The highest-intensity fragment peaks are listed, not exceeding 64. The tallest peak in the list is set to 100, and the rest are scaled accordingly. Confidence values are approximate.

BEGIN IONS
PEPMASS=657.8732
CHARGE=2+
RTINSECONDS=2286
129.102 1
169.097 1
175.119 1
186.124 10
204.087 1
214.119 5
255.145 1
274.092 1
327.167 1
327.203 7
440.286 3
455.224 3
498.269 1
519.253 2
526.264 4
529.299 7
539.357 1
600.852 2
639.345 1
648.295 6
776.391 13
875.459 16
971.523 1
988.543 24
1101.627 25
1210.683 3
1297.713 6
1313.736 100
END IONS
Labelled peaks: 175.119 is y1+ +R, 519.253 is y4+ +ENT, 648.295 is y5+ +E, 776.391 is y6+ +K, 875.459 is y7+ +V, 988.543 is y8+ +L, 1101.627 is y9+ +I, 600.852 is y10++ +V, 214.119 is b2+ +NV, 327.203 is b3+ +I, 440.286 is b4+ +L, 539.357 is b5+ +V, 971.523 is y8-NH3+, 186.124 is a2+
Top candidate: NVILVKEENTR, 0.99
Molecular formula: C56H99N17O19; Matched intensity: 47%; Bonds covered: 8 of 10; Taxon: Homo sapiens; Precursor neutral mass: 1313.732 Da; Order taken from the database: E8-T10

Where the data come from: The sample was sourced from Homo sapiens. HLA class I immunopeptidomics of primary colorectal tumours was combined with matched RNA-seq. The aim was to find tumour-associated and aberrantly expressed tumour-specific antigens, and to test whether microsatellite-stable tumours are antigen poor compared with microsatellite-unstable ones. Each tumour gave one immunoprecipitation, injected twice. Proteolytic digestion was not part of the sample preparation. The mass spectrometer was Orbitrap Ascend.